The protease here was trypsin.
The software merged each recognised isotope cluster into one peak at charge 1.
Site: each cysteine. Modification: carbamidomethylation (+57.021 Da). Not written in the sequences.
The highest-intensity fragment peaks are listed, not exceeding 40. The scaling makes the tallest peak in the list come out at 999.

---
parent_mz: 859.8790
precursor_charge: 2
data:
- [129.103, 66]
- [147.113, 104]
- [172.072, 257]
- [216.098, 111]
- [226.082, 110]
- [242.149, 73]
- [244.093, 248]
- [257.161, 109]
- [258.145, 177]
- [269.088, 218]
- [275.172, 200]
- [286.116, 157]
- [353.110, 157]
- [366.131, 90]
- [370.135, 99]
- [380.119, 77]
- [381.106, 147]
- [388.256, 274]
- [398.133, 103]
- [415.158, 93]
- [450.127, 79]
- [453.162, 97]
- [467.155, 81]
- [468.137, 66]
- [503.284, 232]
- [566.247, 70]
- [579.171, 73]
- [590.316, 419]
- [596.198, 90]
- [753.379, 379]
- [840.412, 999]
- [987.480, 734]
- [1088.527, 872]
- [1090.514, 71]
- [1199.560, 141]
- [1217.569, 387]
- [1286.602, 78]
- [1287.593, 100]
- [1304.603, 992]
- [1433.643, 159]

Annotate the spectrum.
y1 (147.113), y2 (275.172), y3 (388.256), y4 (503.284), y5 (590.316), y6 (753.379), y7 (840.412), y8 (987.480), y9 (1088.527), y10 (1217.569), y11 (1304.603), y12 (1433.643), b2 (172.072), b3 (286.116), b4 (415.158), y1-H2O (129.103), y2-H2O (257.161), y2-NH3 (258.145), y10-H2O (1199.560), y11-H2O (1286.602), b3-NH3 (269.088), b4-NH3 (398.133), int. NE-CO (216.098), int. NE-H2O (226.082), int. LQ (242.149), int. NE (244.093), int. YSD (366.131), int. SYSD (453.162)

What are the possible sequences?
GNNESETFSYSDLQK (high)

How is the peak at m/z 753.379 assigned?
At m/z 753.379 the ion is y6, which denotes the last 6 residues (YSDLQK), charge 1+.